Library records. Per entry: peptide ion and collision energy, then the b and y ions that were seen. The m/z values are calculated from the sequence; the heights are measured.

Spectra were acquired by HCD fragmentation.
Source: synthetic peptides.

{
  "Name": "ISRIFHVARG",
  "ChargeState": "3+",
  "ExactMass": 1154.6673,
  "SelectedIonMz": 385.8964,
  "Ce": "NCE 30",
  "peak_list": [[201.123, 2, "b2"], [232.140, 3, "y2"], [270.156, 16, "y5 2+"], [303.178, 33, "y3"], [309.192, 1, "b5 2+"], [343.690, 3, "y6 2+"], [357.224, 13, "b3"], [377.722, 11, "b6 2+"], [400.232, 3, "y7 2+"], [402.246, 70, "y4"], [470.309, 7, "b4"], [478.283, 5, "y8 2+"], [521.799, 100, "y9 2+"], [539.305, 19, "y5"], [617.377, 25, "b5"], [686.373, 5, "y6"], [754.436, 6, "b6"], [799.457, 3, "y7"]]
}

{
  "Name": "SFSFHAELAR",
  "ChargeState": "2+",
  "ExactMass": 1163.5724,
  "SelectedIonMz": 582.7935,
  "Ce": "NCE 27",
  "peak_list": [[175.119, 12, "y1"], [235.108, 32, "b2"], [246.156, 6, "y2"], [322.140, 24, "b3"], [348.693, 66, "y6 2+"], [359.240, 11, "y3"], [422.227, 33, "y7 2+"], [465.743, 100, "y8 2+"], [488.283, 25, "y4"], [539.277, 24, "y9 2+"], [559.320, 80, "y5"], [606.267, 19, "b5"], [677.304, 10, "b6"], [696.379, 81, "y6"], [806.347, 8, "b7"], [843.447, 30, "y7"], [919.431, 5, "b8"], [930.479, 68, "y8"], [990.468, 6, "b9"]]
}

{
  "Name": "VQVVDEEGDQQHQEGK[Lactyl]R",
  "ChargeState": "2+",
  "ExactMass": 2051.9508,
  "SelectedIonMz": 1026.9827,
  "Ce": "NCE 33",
  "peak_list": [[175.119, 13, "y1"], [228.134, 100, "b2"], [327.203, 45, "b3"], [375.235, 3, "y2"], [426.271, 4, "b4"], [432.257, 24, "y3"], [541.298, 3, "b5"], [541.771, 1, "y8 2+"], [561.299, 19, "y4"], [599.284, 2, "y9 2+"], [627.795, 4, "y10 2+"], [670.341, 2, "b6"], [689.358, 20, "y5"], [692.316, 3, "y11 2+"], [756.837, 5, "y12 2+"], [799.383, 2, "b7"], [814.351, 6, "y13 2+"], [826.417, 29, "y6"], [863.885, 8, "y14 2+"], [913.419, 8, "y15 2+"], [954.475, 12, "y7"], [971.432, 1, "b9"], [977.448, 1, "y16 2+"], [1082.534, 26, "y8"], [1099.490, 1, "b10"], [1197.561, 7, "y9"], [1227.549, 1, "b11"], [1254.582, 30, "y10"], [1364.608, 2, "b12"], [1383.625, 16, "y11"], [1492.666, 2, "b13"], [1512.667, 14, "y12"], [1621.709, 1, "b14"], [1627.694, 27, "y13"], [1726.763, 14, "y14"], [1825.831, 7, "y15"], [1878.846, 1, "b16"]]
}

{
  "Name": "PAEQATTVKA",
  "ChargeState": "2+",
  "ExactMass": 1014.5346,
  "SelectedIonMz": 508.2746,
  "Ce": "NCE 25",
  "peak_list": [[169.097, 58, "b2"], [218.150, 67, "y2"], [298.140, 37, "b3"], [317.218, 9, "y3"], [418.266, 14, "y4"], [424.230, 2, "y8 2+"], [426.198, 28, "b4"], [463.751, 9, "b9 2+"], [497.235, 25, "b5"], [519.314, 22, "y5"], [590.351, 31, "y6"], [598.283, 20, "b6"], [699.331, 23, "b7"], [718.409, 34, "y7"], [798.399, 40, "b8"], [847.452, 100, "y8"], [918.489, 70, "y9"]]
}

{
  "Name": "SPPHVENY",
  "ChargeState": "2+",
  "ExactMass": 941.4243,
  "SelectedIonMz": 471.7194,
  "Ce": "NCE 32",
  "peak_list": [[182.081, 100, "y1"], [185.092, 43, "b2"], [282.145, 3, "b3"], [296.124, 15, "y2"], [324.161, 8, "b6 2+"], [419.204, 29, "b4"], [518.272, 30, "b5"], [524.235, 3, "y4"], [647.315, 28, "b6"], [661.294, 10, "y5"], [758.347, 38, "y6"], [761.358, 28, "b7"], [855.400, 7, "y7"]]
}

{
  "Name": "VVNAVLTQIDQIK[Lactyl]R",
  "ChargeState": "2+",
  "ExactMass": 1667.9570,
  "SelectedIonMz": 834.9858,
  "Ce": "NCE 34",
  "peak_list": [[175.119, 37, "y1"], [199.144, 17, "b2"], [313.187, 37, "b3"], [375.235, 12, "y2"], [384.224, 58, "b4"], [483.293, 12, "b5"], [488.319, 6, "y3"], [596.377, 3, "b6"], [616.378, 27, "y4"], [731.405, 24, "y5"], [844.489, 24, "y6"], [972.547, 25, "y7"], [1073.595, 79, "y8"], [1186.679, 100, "y9"], [1285.747, 29, "y10"], [1356.785, 13, "y11"], [1470.828, 9, "y12"]]
}

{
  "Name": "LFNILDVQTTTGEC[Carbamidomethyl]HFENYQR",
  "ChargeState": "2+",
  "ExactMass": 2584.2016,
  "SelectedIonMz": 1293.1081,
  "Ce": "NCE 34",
  "peak_list": [[175.119, 34, "y1"], [261.160, 28, "b2"], [303.178, 16, "y2"], [375.203, 100, "b3"], [466.241, 7, "y3"], [488.287, 26, "b4"], [580.284, 19, "y4"], [601.371, 4, "b5"], [709.326, 13, "y5"], [716.398, 10, "b6"], [815.466, 5, "b7"], [856.395, 18, "y6"], [935.413, 5, "y15 2+"], [993.454, 17, "y7"], [1153.484, 19, "y8"], [1282.527, 9, "y9"], [1339.548, 25, "y10"], [1440.596, 21, "y11"], [1541.644, 24, "y12"], [1642.691, 29, "y13"], [1770.750, 17, "y14"], [1869.818, 8, "y15"], [1984.845, 13, "y16"]]
}

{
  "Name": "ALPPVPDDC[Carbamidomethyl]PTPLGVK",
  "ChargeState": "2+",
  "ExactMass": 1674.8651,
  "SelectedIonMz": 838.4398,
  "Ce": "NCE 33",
  "peak_list": [[147.113, 15, "y1"], [185.128, 4, "b2"], [246.181, 4, "y2"], [303.203, 8, "y3"], [379.234, 2, "b4"], [416.287, 1, "y4"], [513.340, 18, "y5"], [599.792, 14, "y11 2+"], [649.326, 2, "y12 2+"], [697.853, 2, "y13 2+"], [711.440, 7, "y7"], [746.379, 100, "y14 2+"], [871.471, 11, "y8"], [986.498, 5, "y9"], [1101.525, 3, "y10"], [1198.577, 44, "y11"], [1297.646, 5, "y12"], [1394.698, 13, "y13"], [1491.751, 2, "y14"]]
}

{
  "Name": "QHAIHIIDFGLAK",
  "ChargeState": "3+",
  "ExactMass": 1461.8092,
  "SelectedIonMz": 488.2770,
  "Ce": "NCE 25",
  "peak_list": [[147.113, 31, "y1"], [218.150, 21, "y2"], [266.125, 7, "b2"], [294.156, 22, "b5 2+"], [331.234, 3, "y3"], [337.162, 3, "b3"], [350.698, 16, "b6 2+"], [382.221, 4, "y7 2+"], [388.255, 8, "y4"], [407.240, 4, "b7 2+"], [438.763, 14, "y8 2+"], [450.246, 3, "b4"], [464.754, 4, "b8 2+"], [507.293, 30, "y9 2+"], [535.324, 40, "y5"], [563.835, 11, "y10 2+"], [566.799, 14, "b10 2+"], [587.305, 27, "b5"], [599.353, 56, "y11 2+"], [623.341, 3, "b11 2+"], [650.351, 86, "y6"], [658.859, 4, "b12 2+"], [667.883, 15, "y12 2+"], [700.389, 3, "b6"], [763.435, 100, "y7"], [876.519, 26, "y8"], [1013.578, 2, "y9"], [1132.590, 1, "b10"]]
}

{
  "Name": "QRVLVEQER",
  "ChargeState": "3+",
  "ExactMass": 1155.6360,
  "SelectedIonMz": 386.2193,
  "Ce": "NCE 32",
  "peak_list": [[143.087, 1, "b2 2+"], [175.119, 37, "y1"], [192.621, 5, "b3 2+"], [249.163, 3, "b4 2+"], [285.167, 31, "b2"], [304.162, 17, "y2"], [384.235, 53, "b3"], [432.220, 50, "y3"], [497.319, 100, "b4"], [514.796, 3, "y8 2+"], [561.263, 86, "y4"], [596.388, 20, "b5"], [660.331, 26, "y5"], [725.430, 4, "b6"], [773.415, 2, "y6"]]
}